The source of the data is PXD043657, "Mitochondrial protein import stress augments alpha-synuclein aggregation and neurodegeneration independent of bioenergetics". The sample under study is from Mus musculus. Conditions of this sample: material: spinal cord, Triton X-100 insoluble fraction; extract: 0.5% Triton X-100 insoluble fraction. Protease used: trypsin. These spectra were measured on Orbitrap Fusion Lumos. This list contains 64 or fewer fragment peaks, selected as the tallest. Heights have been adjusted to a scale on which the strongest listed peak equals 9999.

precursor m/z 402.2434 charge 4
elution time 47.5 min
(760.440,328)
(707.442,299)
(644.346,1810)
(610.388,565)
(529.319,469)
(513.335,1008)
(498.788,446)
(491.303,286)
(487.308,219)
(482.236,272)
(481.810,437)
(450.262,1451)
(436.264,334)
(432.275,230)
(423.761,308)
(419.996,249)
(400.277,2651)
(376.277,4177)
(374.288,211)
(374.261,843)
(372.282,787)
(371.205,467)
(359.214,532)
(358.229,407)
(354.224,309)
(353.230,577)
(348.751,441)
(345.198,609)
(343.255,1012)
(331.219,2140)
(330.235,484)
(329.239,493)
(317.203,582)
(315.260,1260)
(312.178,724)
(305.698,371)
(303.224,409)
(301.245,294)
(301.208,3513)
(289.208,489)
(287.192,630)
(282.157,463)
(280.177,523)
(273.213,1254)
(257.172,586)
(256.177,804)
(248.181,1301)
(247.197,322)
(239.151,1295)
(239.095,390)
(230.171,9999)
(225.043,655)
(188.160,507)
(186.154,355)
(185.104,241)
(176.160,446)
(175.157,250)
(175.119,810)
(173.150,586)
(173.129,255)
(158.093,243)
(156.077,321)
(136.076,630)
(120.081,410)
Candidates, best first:
- [+229.1629]-AVEDVRPPHK[+229.1629] - 99%
Modifications: a TMT 6/10/11-plex tag on the N-terminus and a TMT 6/10/11-plex tag on K10; Calculated mass: 1604.9404 Da; Share of listed intensity explained: 57%; Bonds covered: 9 of 9; Observed mass: 1604.944 Da; Residues the ladder does not order: none
Assignments:
230.171 whole tag
257.172 y2++
273.213 a1+
301.208 b1+
305.698 y3++
353.230 internal-VRP
354.224 y4++
371.205 internal-DVR
372.282 a2+
376.277 y1+
400.277 b2+
423.761 y5-NH3++
432.275 y5++
450.262 b6++
481.810 y6++
498.788 b7++
513.335 y2+
529.319 b3+
610.388 y3+
644.346 b4+
707.442 y4+